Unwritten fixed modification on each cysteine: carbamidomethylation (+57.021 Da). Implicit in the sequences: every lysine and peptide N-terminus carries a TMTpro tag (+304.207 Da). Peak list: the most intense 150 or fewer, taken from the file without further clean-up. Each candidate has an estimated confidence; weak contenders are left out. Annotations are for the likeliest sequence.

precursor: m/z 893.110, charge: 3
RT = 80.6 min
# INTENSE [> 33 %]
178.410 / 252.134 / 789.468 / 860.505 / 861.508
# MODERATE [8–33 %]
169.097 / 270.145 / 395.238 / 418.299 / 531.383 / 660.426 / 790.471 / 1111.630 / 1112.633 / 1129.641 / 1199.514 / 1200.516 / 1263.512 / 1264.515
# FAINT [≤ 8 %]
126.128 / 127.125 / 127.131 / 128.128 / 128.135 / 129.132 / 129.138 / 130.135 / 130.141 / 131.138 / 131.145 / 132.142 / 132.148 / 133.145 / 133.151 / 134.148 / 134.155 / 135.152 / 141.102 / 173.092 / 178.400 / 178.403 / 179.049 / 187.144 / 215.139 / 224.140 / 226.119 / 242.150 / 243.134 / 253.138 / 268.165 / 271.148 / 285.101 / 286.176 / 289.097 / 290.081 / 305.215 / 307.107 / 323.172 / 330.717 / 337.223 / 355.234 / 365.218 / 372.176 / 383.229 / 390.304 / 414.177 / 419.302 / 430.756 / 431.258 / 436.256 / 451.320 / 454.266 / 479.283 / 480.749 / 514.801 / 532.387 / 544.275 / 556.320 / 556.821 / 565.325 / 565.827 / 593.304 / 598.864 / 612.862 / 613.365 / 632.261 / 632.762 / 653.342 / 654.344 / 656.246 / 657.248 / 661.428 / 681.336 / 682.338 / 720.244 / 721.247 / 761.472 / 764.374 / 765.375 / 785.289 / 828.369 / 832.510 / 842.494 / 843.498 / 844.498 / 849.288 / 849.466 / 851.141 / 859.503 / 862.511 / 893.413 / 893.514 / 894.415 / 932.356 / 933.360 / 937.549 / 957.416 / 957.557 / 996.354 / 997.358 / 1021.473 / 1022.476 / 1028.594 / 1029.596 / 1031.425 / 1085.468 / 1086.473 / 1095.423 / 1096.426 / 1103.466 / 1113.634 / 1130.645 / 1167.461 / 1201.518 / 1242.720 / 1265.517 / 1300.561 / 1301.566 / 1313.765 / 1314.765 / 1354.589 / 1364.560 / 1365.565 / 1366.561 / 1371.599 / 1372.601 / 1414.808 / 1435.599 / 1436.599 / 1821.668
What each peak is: reporter ion = 126.13, reporter ion = 127.13, reporter ion = 127.13, reporter ion = 128.13, reporter ion = 128.14, reporter ion = 129.13, reporter ion = 129.14, reporter ion = 130.14, reporter ion = 130.14, reporter ion = 131.14, reporter ion = 131.15, reporter ion = 132.14, reporter ion = 132.15, reporter ion = 133.15, reporter ion = 133.15, reporter ion = 134.15, reporter ion = 134.16, reporter ion = 135.15, int(AP-CO) = 141.10, int(AP) = 169.10, int(AT) = 173.09, y1 = 179.05, int(TI-CO) = 187.14, int(TI) = 215.14, int(IE) = 243.13, int(PAT-H2O) = 252.13, int(PAT-H2O)+i = 253.14, int(PAV) = 268.17, int(PAT) = 270.15, int(PAT)+i = 271.15, int(HM(ox)) = 285.10, int(ATI) = 286.18, y2-H2O = 289.10, y2-NH3 = 290.08, tag ion = 305.22, y2 = 307.11, int(IEE) = 372.18, int(PATI) = 383.23, a1 = 390.30, int(FEH) = 414.18, b1 = 418.30, b1+i = 419.30, int(PATIA) = 454.27, b2 = 531.38, b2+i = 532.39, int(PAVFE) = 544.28, y10^2 = 632.26, y10^2+i = 632.76, y5-CH4SO = 656.25, y5-CH4SO+i = 657.25, b3 = 660.43, b3+i = 661.43, int(PAVFEH) = 681.34, int(PAVFEH)+i = 682.34, y5 = 720.24, y5+i = 721.25, a4 = 761.47, y6-CH4SO = 785.29, b4 = 789.47, b4+i = 790.47, a5 = 832.51, b5-H2O = 842.49, b5-H2O+i = 843.50, b5-H2O+2i = 844.50, y6 = 849.29, b5 = 860.51, b5+i = 861.51, b5+2i = 862.51, y7-CH4SO = 932.36, y7-CH4SO+i = 933.36, b6 = 957.56, y7 = 996.35, y7+i = 997.36, b7 = 1028.59, b7+i = 1029.60, y8-CH4SO = 1031.43, y8 = 1095.42, y8+i = 1096.43, b8-H2O = 1111.63, b8-H2O+i = 1112.63, b8-H2O+2i = 1113.63, b8 = 1129.64, b8+i = 1130.65, y10-CH4SO = 1199.51, y10-CH4SO+i = 1200.52, y10-CH4SO+2i = 1201.52, b9 = 1242.72, y10 = 1263.51, y10+i = 1264.52, y10+2i = 1265.52, y11-CH4SO = 1300.56, y11-CH4SO+i = 1301.57, b10 = 1313.77, b10+i = 1314.77, y11 = 1364.56, y12-CH4SO = 1371.60, y12-CH4SO+i = 1372.60, b11 = 1414.81, y12 = 1435.60, y12+i = 1436.60
Plausible peptides:
- IIEEAPATIATPAVFEHM(ox)EQC (prob. 0.98)
PTMs: oxidation on M18; Chemical formula: C111[13C]7H186N26[15N]2O38S2; Theoretical neutral mass: 2676.3100 Da; Intensity explained: 77%; Backbone bonds with an ion: 17 of 20; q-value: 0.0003; From protein: Acetyl-CoA carboxylase 1 (ACACA, Q13085); Protein positions: 387-407; Neutral mass: 2676.308 Da; Specificity: one end was not made by the enzyme; Order not fixed by the main ion series: P12-A13, H17-E19

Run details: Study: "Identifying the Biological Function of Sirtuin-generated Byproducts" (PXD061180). Sample species: Homo sapiens. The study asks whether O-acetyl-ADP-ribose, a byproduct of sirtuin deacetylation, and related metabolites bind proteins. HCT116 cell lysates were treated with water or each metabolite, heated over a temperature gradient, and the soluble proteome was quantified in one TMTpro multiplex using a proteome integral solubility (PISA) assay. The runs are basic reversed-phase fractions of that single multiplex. Experimental condition: strain: HCT116; material: cell lysate; extract: soluble fraction after 48-58 °C heat gradient; multiplexed treatments: water control, O-acetyl-ADP-ribose, ADP-ribose, nicotinamide, NAD, AMP (1 mM each). Digestion was done with trypsin. The measurements used Orbitrap Fusion Lumos as the mass spectrometer and HCD for fragmentation.